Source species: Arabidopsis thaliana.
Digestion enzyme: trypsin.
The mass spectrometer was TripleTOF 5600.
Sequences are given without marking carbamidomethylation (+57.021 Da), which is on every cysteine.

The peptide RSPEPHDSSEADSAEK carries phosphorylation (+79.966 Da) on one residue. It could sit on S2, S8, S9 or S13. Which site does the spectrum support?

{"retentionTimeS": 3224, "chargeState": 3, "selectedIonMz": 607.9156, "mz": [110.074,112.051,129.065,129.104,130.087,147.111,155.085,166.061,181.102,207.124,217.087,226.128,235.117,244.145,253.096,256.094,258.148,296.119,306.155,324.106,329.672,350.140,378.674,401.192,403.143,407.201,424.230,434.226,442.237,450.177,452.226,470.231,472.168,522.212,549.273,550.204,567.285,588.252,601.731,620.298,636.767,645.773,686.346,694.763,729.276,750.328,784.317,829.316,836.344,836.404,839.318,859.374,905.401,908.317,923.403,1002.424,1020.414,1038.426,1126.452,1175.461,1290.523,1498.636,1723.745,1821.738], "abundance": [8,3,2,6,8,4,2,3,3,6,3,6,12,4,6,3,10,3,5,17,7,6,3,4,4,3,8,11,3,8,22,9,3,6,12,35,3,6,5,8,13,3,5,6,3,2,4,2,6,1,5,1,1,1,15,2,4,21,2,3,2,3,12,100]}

The ions b2 at 324.106, b4 at 550.204 and y10 at 1038.426 fit S2 and not S8. Placement on S2 fits b2 at 324.106, b4 at 550.204 and y10 at 1038.426; placement on S9 does not. Fits S2, not S13: b2 at 324.106, b4 at 550.204 and y10 at 1038.426. It sits on S2: RS[Phospho]PEPHDSSEADSAEK.

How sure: very high, 99%
Explained peaks:
- y1-H2O, 129.104
- y1-NH3, 130.087
- y1, 147.111
- b2-H3PO4, 226.128
- internal HD, 253.096
- y2-H2O, 258.148
- b2, 324.106
- b7-H3PO4^2, 401.192
- b3-H2O, 403.143
- y4, 434.226
- b7^2, 450.177
- b4-H3PO4, 452.226
- a4, 522.212
- b5-H3PO4, 549.273
- b4, 550.204
- y11^2, 588.252
- b10^2, 601.731
- y6, 620.298
- y12^2, 636.767
- b12-H3PO4^2, 645.773
- b6-H3PO4, 686.346
- b12^2, 694.763
- b13-H2O^2, 729.276
- b6, 784.317
- b15-H2O^2, 829.316
- y9-H2O, 905.401
- y9, 923.403
- y10-H2O, 1020.414
- y10, 1038.426
- b12-H3PO4, 1290.523
- y14, 1498.636
- precursor, 1821.738